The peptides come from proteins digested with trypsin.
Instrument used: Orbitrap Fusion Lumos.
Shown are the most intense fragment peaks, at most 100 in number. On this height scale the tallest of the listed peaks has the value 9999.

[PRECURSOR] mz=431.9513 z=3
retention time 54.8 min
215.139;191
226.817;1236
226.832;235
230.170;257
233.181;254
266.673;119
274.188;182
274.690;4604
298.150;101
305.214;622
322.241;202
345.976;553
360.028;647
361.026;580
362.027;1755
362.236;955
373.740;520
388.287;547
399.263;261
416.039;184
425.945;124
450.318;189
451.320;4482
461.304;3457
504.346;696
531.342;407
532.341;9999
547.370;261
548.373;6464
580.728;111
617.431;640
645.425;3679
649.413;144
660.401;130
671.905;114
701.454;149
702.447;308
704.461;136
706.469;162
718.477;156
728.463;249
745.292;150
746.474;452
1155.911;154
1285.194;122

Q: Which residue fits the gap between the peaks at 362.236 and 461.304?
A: Between the peaks lies a gap of 99.068, matching valine (V), for which the residue mass is 99.068.

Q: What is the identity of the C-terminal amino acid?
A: Lysine, K.

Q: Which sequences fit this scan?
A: [TMTpro]-GVALTPK[TMTpro]
Est. probability: 0.99

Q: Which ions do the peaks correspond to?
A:
m/z 532.341: b_3
m/z 548.373: y_2
m/z 274.690: y_2^2
m/z 451.320: y_1
m/z 645.425: b_4
m/z 461.304: b_2
m/z 362.236: b_1
m/z 504.346: a_3
m/z 617.431: a_4
m/z 305.214: intact tag
m/z 746.474: b_5
m/z 531.342: y_2-NH3
m/z 728.463: b_5-H2O
m/z 215.139: LT internal
m/z 718.477: a_5
m/z 425.945: precursor-H2O^3

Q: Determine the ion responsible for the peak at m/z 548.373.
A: mz=548.373; ion=y_2; description=the last 2 residues (PK), charge 1+

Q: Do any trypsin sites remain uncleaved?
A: No site was missed.